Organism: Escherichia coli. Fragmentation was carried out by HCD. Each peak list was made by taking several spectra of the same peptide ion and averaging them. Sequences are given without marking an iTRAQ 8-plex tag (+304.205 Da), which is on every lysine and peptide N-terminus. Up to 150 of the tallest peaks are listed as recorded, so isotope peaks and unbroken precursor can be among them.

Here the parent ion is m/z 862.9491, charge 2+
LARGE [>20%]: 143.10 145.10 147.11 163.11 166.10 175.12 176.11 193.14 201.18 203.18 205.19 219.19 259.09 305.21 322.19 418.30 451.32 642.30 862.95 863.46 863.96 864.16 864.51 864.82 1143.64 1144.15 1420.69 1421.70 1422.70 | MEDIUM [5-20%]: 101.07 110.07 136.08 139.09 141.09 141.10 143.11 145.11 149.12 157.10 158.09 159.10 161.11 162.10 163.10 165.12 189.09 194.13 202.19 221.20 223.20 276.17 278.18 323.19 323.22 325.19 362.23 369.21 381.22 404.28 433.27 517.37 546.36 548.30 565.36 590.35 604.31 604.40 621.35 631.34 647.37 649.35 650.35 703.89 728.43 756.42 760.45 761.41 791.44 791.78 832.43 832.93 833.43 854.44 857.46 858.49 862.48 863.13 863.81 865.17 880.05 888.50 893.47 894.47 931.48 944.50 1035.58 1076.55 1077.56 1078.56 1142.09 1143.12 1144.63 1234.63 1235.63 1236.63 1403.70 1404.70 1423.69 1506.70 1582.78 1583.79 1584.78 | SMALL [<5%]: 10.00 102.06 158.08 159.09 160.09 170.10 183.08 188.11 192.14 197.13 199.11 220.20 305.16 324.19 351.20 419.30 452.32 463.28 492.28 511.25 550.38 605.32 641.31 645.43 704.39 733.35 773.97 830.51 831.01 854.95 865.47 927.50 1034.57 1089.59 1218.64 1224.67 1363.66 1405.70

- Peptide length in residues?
  It has 13 residues.

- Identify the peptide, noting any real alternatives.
  GEGTPFPVQADFR, probability 99%

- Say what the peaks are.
  * 175.12 = y1
* 322.19 = y2
* 832.43 = y7
* 1076.55 = y9
* 1234.63 = y11
* 1363.66 = y12
* 362.23 = b1
* 548.30 = b3
* 649.35 = b4
* 893.47 = b6
* 1089.59 = b8
* 1403.70 = b11
* 158.09 = y1-NH3
* 305.16 = y2-NH3
* 631.34 = b4-H2O
* 463.28 = a2
* 621.35 = a4
* 865.47 = a6
* 854.44 = precursor-NH3(2+)
* 862.95 = precursor(2+)
* 101.07 = imm. Q
* 102.06 = imm. E
* 305.21 = cleaved tag
* 323.19 = y2+i
* 324.19 = y2+2i
* 650.35 = b4+i
* 833.43 = y7+i
* 854.95 = precursor-NH3(2+)+i
* 863.46 = precursor(2+)+i
* 863.96 = precursor(2+)+2i
* 894.47 = b6+i
* 1077.56 = y9+i
* 1078.56 = y9+2i
* 1235.63 = y11+i
* 1236.63 = y11+2i
* 1404.70 = b11+i
* 1405.70 = b11+2i

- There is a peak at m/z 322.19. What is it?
  Ion y2 is the peak at m/z 322.19: the last 2 residues (FR), charge 1+.

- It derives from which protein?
  AsmA family protein YhjG (yhjG, P37645), residues 244 to 256.